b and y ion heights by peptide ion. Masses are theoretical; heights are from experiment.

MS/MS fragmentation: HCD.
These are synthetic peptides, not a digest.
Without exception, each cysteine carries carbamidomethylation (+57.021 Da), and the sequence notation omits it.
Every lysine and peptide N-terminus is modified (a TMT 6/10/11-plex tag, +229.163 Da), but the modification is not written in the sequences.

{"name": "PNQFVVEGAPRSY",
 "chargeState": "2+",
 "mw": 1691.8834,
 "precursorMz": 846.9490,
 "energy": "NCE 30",
 "data": [[650.326, 100, "y6"], [815.461, 56, "b5"], [716.393, 43, "b4"], [1043.572, 37, "b7"], [712.896, 36, "b11^2"], [569.324, 35, "b3"], [522.267, 32, "y4"], [1171.631, 32, "b9"], [914.530, 29, "b6"], [441.266, 25, "b2"], [878.437, 21, "y8"], [779.368, 19, "y7"], [977.505, 19, "y9"], [1100.594, 19, "b8"], [1124.573, 15, "y10"], [756.412, 11, "b12^2"], [593.304, 7, "y5"], [269.113, 6, "y2"], [1252.632, 6, "y11"], [1366.675, 5, "y12"], [182.081, 3, "y1"], [327.223, 2, "b1"], [425.214, 2, "y3"]]}

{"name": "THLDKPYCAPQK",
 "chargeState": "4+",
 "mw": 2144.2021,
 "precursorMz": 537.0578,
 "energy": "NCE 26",
 "data": [[601.387, 100, "y3"], [301.197, 81, "y3^2"], [515.615, 71, "b9^3"], [772.918, 68, "b9^2"], [491.936, 58, "b8^3"], [527.326, 34, "b5^2"], [737.400, 22, "b8^2"], [376.276, 20, "y1"], [438.592, 17, "b7^3"], [504.334, 17, "y2"], [351.887, 12, "b5^3"], [672.424, 11, "y4"], [657.385, 10, "b7^2"], [336.716, 8, "y4^2"], [348.698, 7, "b4^2"], [468.277, 6, "b2"], [384.238, 4, "b6^3"], [546.789, 4, "y7^2"], [590.652, 4, "b11^3"], [696.388, 4, "b4"], [725.418, 3, "y8^2"], [832.455, 3, "y5"], [291.184, 2, "b3^2"], [416.731, 2, "y5^2"], [782.932, 2, "y9^2"], [547.966, 1, "b10^3"]]}

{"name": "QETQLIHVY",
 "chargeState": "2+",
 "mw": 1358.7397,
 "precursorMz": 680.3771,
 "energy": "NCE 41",
 "data": [[716.378, 100, "b4"], [829.462, 86, "b5"], [942.546, 32, "b6"], [588.319, 17, "b3"], [358.229, 13, "b1"], [487.271, 13, "b2"], [418.208, 4, "y3"], [182.081, 3, "y1"], [540.306, 1, "b7^2"]]}

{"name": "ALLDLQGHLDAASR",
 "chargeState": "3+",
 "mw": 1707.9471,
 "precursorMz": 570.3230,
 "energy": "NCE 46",
 "data": [[642.402, 100, "b4"], [404.225, 47, "y4"], [414.291, 42, "b2"], [301.207, 32, "b1"], [519.252, 22, "y5"], [527.375, 20, "b3"], [632.336, 20, "y6"], [175.119, 18, "y1"], [755.486, 9, "b5"], [826.417, 8, "y8"], [883.545, 5, "b6"], [769.395, 4, "y7"], [940.567, 4, "b7"], [262.151, 3, "y2"], [333.188, 3, "y3"], [385.201, 2, "y7^2"], [653.372, 1, "b10^2"], [954.475, 1, "y9"]]}

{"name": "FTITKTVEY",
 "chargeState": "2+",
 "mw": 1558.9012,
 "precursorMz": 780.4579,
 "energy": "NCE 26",
 "data": [[689.921, 100, "b8^2"], [625.400, 69, "b7^2"], [377.239, 20, "b1"], [575.865, 20, "b6^2"], [1183.677, 19, "y8"], [525.342, 16, "b5^2"], [969.545, 16, "y6"], [478.286, 12, "b2"], [591.370, 12, "b3"], [1082.630, 8, "y7"], [692.418, 7, "b4"], [868.498, 7, "y5"]]}

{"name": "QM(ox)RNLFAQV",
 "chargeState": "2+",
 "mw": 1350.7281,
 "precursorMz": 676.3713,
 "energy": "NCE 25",
 "data": [[617.832, 100, "b8^2"], [553.803, 27, "b7^2"], [518.284, 23, "b6^2"], [246.145, 16, "y2"], [1106.598, 14, "b7"], [661.365, 13, "b3"], [444.750, 10, "b5^2"], [1035.561, 9, "b6"], [317.182, 6, "y3"], [888.492, 6, "b5"], [994.514, 6, "y8"], [358.229, 5, "b1"], [388.208, 5, "b4^2"], [464.250, 5, "y4"], [691.377, 5, "y6"]]}

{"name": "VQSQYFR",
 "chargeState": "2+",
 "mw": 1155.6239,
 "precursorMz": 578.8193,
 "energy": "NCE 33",
 "data": [[175.119, 100, "y1"], [672.388, 57, "b4"], [329.239, 48, "b1"], [835.451, 38, "b5"], [828.400, 29, "y6"], [457.297, 25, "b2"], [544.329, 15, "b3"], [982.520, 15, "b6"], [700.341, 12, "y5"], [322.187, 9, "y2"], [485.251, 4, "y3"], [613.309, 4, "y4"]]}

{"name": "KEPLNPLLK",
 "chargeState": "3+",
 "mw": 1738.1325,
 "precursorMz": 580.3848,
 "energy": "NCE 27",
 "data": [[520.829, 100, "b5^2"], [699.497, 36, "y4"], [358.739, 28, "b2^2"], [463.815, 25, "y6^2"], [625.897, 23, "b7^2"], [489.360, 19, "y2"], [569.355, 13, "b6^2"], [376.276, 12, "y1"], [350.252, 11, "y4^2"], [682.439, 11, "b8^2"], [813.523, 10, "b3"], [407.273, 9, "y5^2"], [602.444, 6, "y3"], [1040.651, 6, "b5"], [1023.676, 5, "y7"], [512.342, 4, "y7^2"], [926.608, 4, "b4"], [716.471, 3, "b2"], [294.218, 1, "b1^2"]]}

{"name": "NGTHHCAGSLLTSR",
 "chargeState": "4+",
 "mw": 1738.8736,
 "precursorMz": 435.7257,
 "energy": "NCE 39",
 "data": [[363.199, 100, "y3"], [639.341, 76, "b4"], [476.283, 56, "y4"], [468.719, 47, "b6^2"], [175.119, 45, "y1"], [388.704, 43, "b5^2"], [532.748, 29, "b8^2"], [262.151, 24, "y2"], [504.238, 23, "b7^2"], [502.282, 22, "b3"], [776.400, 12, "b5"], [576.264, 11, "b9^2"], [344.213, 8, "b1"], [320.174, 5, "b4^2"]]}

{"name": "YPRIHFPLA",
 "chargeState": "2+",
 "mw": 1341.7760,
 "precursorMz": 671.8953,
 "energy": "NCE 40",
 "data": [[393.234, 100, "b1"], [300.192, 98, "y3"], [448.769, 92, "b5^2"], [570.829, 52, "b7^2"], [950.557, 50, "y8"], [627.371, 43, "b8^2"], [203.139, 40, "y2"], [522.303, 38, "b6^2"], [896.530, 27, "b5"], [447.260, 22, "y4"], [759.471, 22, "b4"], [646.387, 18, "b3"]]}